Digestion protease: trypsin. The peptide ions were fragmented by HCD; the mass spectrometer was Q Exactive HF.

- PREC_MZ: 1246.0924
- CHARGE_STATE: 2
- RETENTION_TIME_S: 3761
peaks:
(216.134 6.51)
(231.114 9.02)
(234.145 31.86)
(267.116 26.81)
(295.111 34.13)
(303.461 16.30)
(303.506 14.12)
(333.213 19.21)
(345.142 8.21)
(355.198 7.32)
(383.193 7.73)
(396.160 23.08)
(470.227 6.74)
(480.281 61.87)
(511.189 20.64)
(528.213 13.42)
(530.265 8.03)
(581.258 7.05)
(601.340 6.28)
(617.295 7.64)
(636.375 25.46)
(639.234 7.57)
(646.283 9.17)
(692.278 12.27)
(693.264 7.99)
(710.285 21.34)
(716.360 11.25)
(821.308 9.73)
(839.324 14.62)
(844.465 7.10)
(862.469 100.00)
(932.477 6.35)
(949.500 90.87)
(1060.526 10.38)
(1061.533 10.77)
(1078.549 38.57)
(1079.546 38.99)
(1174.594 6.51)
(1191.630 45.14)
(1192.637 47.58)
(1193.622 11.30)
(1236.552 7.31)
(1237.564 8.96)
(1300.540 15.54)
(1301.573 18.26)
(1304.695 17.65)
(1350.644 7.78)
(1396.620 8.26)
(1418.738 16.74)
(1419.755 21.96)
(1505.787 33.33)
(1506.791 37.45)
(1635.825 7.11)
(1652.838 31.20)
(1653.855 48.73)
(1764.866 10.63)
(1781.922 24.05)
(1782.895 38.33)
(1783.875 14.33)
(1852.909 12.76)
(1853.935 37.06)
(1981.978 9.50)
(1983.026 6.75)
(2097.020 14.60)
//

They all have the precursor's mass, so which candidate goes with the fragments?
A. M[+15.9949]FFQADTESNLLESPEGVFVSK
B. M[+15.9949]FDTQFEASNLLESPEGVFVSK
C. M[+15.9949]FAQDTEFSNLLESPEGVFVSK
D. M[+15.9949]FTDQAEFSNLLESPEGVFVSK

D, that is, M[+15.9949]FTDQAEFSNLLESPEGVFVSK. Counting the matched b and y ions gives 13 for A, 16 for B, 17 for C and 21 for D.

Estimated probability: 99%
Fragment annotation: y8 862.47, y9 949.50, y4 480.28, y11 isotope 1192.64, y11 1191.63, y10 isotope 1079.55, y10 1078.55, y14 isotope 1506.79, b2 295.11, y14 1505.79, y2 234.15, y15 1652.84, a2 267.12, y6 636.38, y16 1781.92, b3 396.16, b6 710.29, b4 511.19, y3 333.21, y12 1304.70, y13 1418.74, b11 1300.54, b7 839.32, y17 1852.91, b6-H2O 692.28, y10-NH3 1061.53, y16-NH3 1764.87, y10-H2O 1060.53, b7-H2O 821.31, b6-CH4SO 646.28, b2-CH4SO 231.11, precursor-NH3^2+ 1237.56, b12-NH3 1396.62, internal TDQ 345.14, internal PEGVF 530.27, b6-NH3 693.26, internal PEGV 383.19, b5 639.23, b11-CH4SO 1236.55, y15-NH3 1635.83, y8-H2O 844.47, y2-H2O 216.13, y11-NH3 1174.59, y9-NH3 932.48